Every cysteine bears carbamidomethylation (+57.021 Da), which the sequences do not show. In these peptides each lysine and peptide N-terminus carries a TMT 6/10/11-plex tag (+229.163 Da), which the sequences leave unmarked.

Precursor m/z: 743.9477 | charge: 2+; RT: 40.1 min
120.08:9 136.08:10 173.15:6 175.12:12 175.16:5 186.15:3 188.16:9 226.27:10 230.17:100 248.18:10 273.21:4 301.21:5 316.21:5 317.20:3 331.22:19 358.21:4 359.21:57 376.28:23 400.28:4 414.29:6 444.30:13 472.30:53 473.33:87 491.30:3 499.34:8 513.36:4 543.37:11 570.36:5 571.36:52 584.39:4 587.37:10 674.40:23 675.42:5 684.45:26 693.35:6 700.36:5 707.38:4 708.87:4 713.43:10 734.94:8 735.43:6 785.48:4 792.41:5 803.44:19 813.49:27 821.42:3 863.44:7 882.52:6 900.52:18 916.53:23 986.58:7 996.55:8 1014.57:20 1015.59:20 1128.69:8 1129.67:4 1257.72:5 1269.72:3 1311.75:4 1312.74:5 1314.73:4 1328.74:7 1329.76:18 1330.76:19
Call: ELVLESNPK
ID confidence: firm
Next best: none
Mods: only the fixed ones
Mass error: +0.0 ppm
Explained intensity: 69%
Bonds covered: 8 of 8
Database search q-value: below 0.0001
Source protein: DNA repair endonuclease XPF (ERCC4, Q92889)
Residues: 372-380
Peaks accounted for: intact tag 230.17 | a_1 331.22 | b_1 359.21 | y_1 376.28 | a_2 444.30 | b_2 472.30 | y_2 473.33 | a_3 543.37 | b_3 571.36 | y_3 587.37 | y_4 674.40 | b_4 684.45 | precursor-H2O++ 734.94 | precursor-NH3++ 735.43 | y_5 803.44 | b_5 813.49 | b_6-H2O 882.52 | b_6 900.52 | y_6 916.53 | b_7-H2O 996.55 | b_7 1014.57 | y_8 1128.69

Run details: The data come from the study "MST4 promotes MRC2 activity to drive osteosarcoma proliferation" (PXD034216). organism=Homo sapiens. The sample: strain: SaOS-2; material: osteosarcoma cells; tmt mix: MST4 overexpression and empty vector control, three replicates each. Proteins were subjected to digestion with trypsin. Spectra from Orbitrap Fusion, fragmentation method HCD.